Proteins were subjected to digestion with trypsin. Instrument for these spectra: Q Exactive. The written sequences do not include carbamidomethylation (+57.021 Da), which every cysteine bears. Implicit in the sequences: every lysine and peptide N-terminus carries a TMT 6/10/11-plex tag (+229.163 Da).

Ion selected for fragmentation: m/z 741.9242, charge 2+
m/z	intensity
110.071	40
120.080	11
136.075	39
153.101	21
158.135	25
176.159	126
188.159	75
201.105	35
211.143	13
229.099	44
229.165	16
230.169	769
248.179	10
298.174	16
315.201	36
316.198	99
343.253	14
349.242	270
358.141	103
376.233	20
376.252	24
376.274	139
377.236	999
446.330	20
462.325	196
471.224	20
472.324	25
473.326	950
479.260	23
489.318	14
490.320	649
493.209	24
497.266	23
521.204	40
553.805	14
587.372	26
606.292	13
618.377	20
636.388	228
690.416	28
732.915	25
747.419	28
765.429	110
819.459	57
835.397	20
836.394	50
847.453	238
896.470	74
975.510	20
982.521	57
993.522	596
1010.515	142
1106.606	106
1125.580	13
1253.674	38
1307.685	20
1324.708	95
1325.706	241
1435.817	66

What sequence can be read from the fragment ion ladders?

Precursor at m/z 741.9242 and 2+, hence neutral mass 1481.834 Da.

y series, C-terminal residue first, counted from water plus a proton (19.018):
y1 376.274: +357.256 = K(+229.16)
y2 473.326: +97.052 = P
y3 636.388: +163.062 = Y
y4 765.429: +129.041 = E
y5 896.470: +131.041 = M
y6 993.522: +97.052 = P
y7 1106.606: +113.084 = L/I
MH+ - last y ion: 376.24 = F with the terminal +229.16

b series, read from the N-terminus, starting from a proton (1.007):
b1 377.236: +376.229 = F with the terminal +229.16
b2 490.320: +113.084 = L/I
b3 587.372: +97.052 = P
b5 847.453: +260.081 = a gap that could be E + M
b6 1010.515: +163.062 = Y
Subtract the last b ion from the whole peptide (MH+, less water): 454.32 = a gap that could be K(+229.16) + P

The matched peptide reads FLPMEYPK and has a calculated mass of 1481.836 Da. These steps cannot tell L from I.

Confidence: near certain, 99%
Fragment matches: 376.274 y1; 473.326 y2; 636.388 y3; 765.429 y4; 896.470 y5; 993.522 y6; 497.266 y6^2+; 1106.606 y7; 553.805 y7^2+; 377.236 b1; 490.320 b2; 587.372 b3; 847.453 b5; 1010.515 b6; 618.377 y3-H2O; 747.419 y4-H2O; 975.510 y6-H2O; 349.242 a1; 462.325 a2; 819.459 a5; 982.521 a6; 732.915 prec-H2O^2+; 201.105 PM-CO internal; 211.143 LP internal; 229.099 PM internal; 358.141 PME internal; 471.224 LPME internal; 521.204 PMEY internal; 120.080 immonium F; 136.075 immonium Y; 230.169 whole tag